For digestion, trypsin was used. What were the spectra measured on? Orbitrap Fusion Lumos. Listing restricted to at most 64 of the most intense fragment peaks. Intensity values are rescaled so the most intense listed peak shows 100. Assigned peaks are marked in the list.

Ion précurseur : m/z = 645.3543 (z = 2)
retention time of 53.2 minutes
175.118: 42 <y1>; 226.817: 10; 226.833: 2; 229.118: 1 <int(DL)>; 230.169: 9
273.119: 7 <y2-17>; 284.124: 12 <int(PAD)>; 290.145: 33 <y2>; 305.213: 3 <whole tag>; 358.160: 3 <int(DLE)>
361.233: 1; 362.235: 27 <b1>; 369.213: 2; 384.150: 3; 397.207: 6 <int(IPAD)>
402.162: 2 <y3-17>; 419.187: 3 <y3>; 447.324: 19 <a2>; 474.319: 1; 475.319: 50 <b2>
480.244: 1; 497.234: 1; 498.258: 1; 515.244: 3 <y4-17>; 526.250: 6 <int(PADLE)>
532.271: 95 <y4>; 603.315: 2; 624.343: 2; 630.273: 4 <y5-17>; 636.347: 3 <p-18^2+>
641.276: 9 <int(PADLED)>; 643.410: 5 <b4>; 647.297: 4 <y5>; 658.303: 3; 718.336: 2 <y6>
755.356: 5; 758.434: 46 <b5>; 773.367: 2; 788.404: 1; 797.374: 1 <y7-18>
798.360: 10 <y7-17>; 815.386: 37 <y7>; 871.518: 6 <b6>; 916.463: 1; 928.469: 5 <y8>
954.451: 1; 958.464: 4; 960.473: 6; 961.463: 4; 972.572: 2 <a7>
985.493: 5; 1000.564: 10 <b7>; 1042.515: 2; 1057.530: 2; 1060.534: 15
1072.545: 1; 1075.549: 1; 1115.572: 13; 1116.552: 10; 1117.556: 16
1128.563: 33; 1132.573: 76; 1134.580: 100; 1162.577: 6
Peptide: (+304.21)-GIPADLEDR [99%]
PTMs: a TMTpro tag on the N-terminus; Mass error: -0.6 ppm; Explained intensity: 57%; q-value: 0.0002; Stretches of unproven order: none